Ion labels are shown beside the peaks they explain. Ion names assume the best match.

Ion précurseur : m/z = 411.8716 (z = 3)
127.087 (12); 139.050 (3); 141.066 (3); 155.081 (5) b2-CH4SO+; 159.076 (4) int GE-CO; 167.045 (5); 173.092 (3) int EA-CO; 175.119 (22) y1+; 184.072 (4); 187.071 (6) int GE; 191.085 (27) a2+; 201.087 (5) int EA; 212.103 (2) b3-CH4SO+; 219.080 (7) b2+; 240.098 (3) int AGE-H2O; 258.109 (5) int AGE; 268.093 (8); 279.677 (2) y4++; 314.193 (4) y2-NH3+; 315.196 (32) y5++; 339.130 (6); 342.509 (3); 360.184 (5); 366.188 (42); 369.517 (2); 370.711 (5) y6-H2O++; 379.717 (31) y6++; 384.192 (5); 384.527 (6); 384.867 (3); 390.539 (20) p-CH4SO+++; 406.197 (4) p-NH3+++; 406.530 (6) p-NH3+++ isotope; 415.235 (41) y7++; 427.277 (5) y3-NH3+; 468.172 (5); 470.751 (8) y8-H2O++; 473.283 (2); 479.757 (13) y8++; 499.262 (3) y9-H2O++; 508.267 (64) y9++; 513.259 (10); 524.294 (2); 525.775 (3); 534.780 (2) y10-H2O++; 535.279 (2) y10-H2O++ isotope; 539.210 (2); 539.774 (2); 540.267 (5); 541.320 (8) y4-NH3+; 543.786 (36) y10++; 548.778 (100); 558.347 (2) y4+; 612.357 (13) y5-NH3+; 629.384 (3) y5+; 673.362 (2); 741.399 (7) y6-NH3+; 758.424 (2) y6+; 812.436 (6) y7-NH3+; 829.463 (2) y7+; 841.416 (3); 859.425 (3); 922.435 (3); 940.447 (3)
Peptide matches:
- M(ox)AGEAEANLRR, probability 0.99
Modified residues: oxidation on M1
Calculated monoisotopic mass: 1232.5932 Da
Bond coverage: 8 of 10
Residues whose order the peaks leave open: N8-R10

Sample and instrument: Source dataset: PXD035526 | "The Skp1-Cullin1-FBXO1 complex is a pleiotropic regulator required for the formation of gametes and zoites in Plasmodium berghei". Species of origin: Plasmodium berghei anka. Experimental condition: strain: ANKA; extract: anti-HA co-immunoprecipitation.